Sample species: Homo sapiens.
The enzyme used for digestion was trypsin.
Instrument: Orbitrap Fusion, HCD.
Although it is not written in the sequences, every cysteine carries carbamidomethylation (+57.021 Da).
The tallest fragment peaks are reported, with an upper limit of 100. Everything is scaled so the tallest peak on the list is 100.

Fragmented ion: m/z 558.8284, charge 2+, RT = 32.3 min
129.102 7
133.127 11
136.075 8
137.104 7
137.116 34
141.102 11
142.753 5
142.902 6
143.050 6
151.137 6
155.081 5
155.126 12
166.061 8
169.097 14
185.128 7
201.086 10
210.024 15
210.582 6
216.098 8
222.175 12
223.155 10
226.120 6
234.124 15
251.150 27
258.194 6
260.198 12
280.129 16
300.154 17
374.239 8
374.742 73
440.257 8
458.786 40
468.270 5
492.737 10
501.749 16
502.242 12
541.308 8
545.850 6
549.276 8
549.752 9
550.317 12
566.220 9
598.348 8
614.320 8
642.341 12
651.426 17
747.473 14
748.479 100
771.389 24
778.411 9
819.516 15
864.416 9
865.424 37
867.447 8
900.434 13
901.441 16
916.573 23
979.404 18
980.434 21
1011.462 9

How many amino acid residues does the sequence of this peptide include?
The peptide has 11 residues.

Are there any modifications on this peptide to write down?
Yes. Modification entry: a SILAC label on K7 and a SILAC label on K11.

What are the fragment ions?
133.127: y1-18, 151.137: y1, 201.086: b2, 222.175: y2, 280.129: b3-18, 374.742: y7(2+), 458.786: y9(2+), 550.317: precursor-17(2+), 598.348: internal PPK[+4.0251]AEA, 651.426: y6, 748.479: y7, 819.516: y8, 916.573: y9

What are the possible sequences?
1) EAPAPPK[+4.0251]AEAK[+4.0251]	0.99

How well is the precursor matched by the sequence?
Error -0.3 ppm vs. calculated m/z 558.8286.

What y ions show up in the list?
y1, y2, y6, y7, y8 and y9.